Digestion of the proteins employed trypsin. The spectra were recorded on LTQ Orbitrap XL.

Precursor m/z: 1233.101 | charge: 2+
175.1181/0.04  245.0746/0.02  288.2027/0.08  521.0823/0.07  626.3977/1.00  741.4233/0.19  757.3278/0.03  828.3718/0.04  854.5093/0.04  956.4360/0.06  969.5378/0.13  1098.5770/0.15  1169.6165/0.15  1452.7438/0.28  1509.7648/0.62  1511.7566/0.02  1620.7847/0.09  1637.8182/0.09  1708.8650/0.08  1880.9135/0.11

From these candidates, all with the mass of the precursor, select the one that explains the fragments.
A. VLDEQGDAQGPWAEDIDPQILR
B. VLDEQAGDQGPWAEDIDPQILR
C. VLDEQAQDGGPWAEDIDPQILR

A. Matched b and y ion counts: 16 for A, 14 for B and 12 for C.

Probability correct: 99%
Ions assigned:
* 175.1181 = y1
* 245.0746 = int(DE)
* 288.2027 = y2
* 626.3977 = y5
* 741.4233 = y6
* 757.3278 = b7
* 828.3718 = b8
* 854.5093 = y7
* 956.4360 = b9
* 969.5378 = y8
* 1098.5770 = y9
* 1169.6165 = y10
* 1452.7438 = y12
* 1509.7648 = y13
* 1620.7847 = y14-17
* 1637.8182 = y14
* 1708.8650 = y15
* 1880.9135 = y17